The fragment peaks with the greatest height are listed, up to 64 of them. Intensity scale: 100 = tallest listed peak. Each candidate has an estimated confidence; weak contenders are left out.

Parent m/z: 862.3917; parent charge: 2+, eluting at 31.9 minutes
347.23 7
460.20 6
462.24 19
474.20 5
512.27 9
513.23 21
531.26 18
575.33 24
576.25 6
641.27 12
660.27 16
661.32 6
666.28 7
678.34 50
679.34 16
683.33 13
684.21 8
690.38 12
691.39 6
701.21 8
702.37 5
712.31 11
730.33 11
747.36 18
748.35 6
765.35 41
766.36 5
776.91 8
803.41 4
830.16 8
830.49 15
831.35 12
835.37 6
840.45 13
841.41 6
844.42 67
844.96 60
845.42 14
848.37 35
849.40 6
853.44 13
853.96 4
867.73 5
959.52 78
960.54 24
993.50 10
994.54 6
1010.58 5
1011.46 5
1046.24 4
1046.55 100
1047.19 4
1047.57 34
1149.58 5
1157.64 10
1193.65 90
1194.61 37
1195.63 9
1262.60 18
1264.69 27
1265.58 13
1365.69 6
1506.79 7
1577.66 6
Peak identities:
y3 +EAK: 347.23
y4 +D: 462.24
y5 +I: 575.33
y6 +D: 690.38
y9 +TPA: 959.52
y10 +S: 1046.55
y11 +F: 1193.65
y12 +A: 1264.69
y13 +T: 1365.69
y13++: 683.33
b4: 460.20
b5 +A: 531.26
b6 +F: 678.34
b7 +S: 765.35
b11: 1149.58
b12 +I: 1262.60
b14 +DE: 1506.79
b15 +A: 1577.66
y8-H2O: 840.45
b5-H2O: 513.23
b6-H2O: 660.27
b7-H2O: 747.36
b8-H2O: 848.37
parent-H2O++: 853.44
y5 isotope: 576.25
b6 isotope: 679.34
y6 isotope: 691.39
b7 isotope: 766.36
y9 isotope: 960.54
y11 isotope: 1194.61
y12 isotope: 1265.58
Candidate: GDWTAFSTPADIDEAK, 99%
Modifications: none
Explained intensity: 66%
Bond coverage: 11 of 15
Source protein: NLPA lipoprotein (Blon_1721, B7GSW7)
Residues: 171-186
Species: Bifidobacterium longum
Order taken from the database: G1-W3, T8-A10

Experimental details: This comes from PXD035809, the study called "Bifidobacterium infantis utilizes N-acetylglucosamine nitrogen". The study's record names Bifidobacterium longum subsp. infantis and Bifidobacterium longum subsp. infantis ATCC 15697 = JCM 1222 = DSM 20088. Sample conditions: strain: ATCC 15697 (UMA 272); material: cells; medium: modified MRS with L-cysteine 0.03% only; time: mid-exponential phase. The protein sample was treated with trypsin for digestion. MS used: Orbitrap Fusion. MS2 resolution: low (0.5 m/z tolerance).